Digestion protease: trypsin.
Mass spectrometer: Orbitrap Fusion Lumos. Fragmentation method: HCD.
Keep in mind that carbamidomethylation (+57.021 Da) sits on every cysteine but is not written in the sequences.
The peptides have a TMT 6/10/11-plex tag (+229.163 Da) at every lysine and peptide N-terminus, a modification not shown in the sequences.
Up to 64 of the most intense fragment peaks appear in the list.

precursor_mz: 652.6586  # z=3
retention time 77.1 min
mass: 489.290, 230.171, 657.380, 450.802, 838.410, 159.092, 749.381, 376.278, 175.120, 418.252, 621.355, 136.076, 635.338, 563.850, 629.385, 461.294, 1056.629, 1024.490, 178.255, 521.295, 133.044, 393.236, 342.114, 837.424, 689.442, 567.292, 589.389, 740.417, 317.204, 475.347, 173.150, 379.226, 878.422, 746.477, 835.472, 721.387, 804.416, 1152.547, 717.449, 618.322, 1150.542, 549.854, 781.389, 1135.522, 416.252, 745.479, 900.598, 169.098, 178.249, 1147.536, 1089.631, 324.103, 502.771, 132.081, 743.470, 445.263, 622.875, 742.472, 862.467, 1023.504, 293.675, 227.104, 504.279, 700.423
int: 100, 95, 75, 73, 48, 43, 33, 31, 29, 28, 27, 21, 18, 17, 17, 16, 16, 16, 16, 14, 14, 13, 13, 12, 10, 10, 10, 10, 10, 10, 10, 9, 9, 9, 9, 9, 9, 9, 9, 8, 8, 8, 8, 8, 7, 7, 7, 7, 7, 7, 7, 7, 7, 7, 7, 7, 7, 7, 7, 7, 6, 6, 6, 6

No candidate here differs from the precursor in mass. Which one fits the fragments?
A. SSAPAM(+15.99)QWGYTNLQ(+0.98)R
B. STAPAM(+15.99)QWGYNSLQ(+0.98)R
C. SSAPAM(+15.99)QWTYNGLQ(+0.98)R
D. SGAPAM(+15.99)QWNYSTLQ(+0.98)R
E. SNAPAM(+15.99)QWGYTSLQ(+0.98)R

Final answer: B, STAPAM(+15.99)QWGYNSLQ(+0.98)R. b and y ions that find a matching peak: 2 for A, 12 for B, 2 for C, 3 for D and 3 for E.

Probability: 95%
Labelled peaks:
175.120 y_1 +R
504.279 y_4 +SLQ(+0.98)
618.322 y_5 +N
781.389 y_6 +Y
838.410 y_7 +G
1024.490 y_8 +W
1152.547 y_9 +Q
317.204 b_1 +S
418.252 b_2 +T
489.290 b_3 +A
657.380 b_5 +PA
804.416 b_6 +M(+15.99)
1135.522 y_9-17
740.417 b_6-64
461.294 a_3
629.385 a_5
136.076 Imm-Y
159.092 Imm-W
230.171 cleaved tag